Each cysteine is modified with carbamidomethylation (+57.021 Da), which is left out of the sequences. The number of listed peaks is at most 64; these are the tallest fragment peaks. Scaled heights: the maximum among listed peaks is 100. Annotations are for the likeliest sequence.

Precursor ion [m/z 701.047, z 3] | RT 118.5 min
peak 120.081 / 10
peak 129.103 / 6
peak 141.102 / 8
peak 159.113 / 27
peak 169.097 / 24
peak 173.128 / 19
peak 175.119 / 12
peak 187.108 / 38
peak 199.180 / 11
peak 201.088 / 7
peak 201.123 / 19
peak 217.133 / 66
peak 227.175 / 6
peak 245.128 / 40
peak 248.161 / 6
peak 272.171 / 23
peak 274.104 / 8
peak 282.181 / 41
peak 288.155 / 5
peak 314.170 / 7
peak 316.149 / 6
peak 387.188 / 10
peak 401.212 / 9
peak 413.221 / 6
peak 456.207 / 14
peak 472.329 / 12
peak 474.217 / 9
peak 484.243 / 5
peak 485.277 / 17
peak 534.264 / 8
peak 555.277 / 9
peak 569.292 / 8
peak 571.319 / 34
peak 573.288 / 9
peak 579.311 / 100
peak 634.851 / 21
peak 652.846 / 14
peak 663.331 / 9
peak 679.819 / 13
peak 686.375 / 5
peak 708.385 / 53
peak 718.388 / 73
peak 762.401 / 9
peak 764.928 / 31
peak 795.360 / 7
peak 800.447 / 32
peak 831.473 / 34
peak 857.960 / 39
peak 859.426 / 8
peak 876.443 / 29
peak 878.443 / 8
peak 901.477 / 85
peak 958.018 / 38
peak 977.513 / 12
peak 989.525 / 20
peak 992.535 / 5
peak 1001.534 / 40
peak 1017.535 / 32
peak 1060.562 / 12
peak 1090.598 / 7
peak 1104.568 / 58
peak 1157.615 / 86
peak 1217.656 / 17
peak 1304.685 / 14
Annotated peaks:
175.119 y1 +R
472.329 y4 +ILA
485.277 y8++
634.851 y11++ +GLE
708.385 y12++ +F
764.928 y13++ +I
800.447 y14++ +A
857.960 y15++ +D
901.477 y16++ +S
958.018 y17++ +L
1001.534 y18++ +S
187.108 b2 +VS
573.288 b6
686.375 b7 +I
992.535 y18-H2O++
169.097 b2-H2O
282.181 b3-H2O
484.243 b5-H2O
555.277 b6-H2O
159.113 a2
274.104 int(SDA)
288.155 int(SLS)
316.149 int(LSD)
387.188 int(LSDA)
120.081 imm. F
Assignment: VSLSDAIFGLEPREDILAR 99%
PTMs: none
Monoisotopic mass: 2100.1215 Da
Bond coverage: 11 of 18
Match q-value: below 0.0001
Order not fixed by the main ion series: G9-E11, P12-D15, I16-A18

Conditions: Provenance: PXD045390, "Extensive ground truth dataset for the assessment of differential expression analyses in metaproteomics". Digestion protease: trypsin. Spectra were acquired by HCD fragmentation; the instrument was Orbitrap Exploris 480.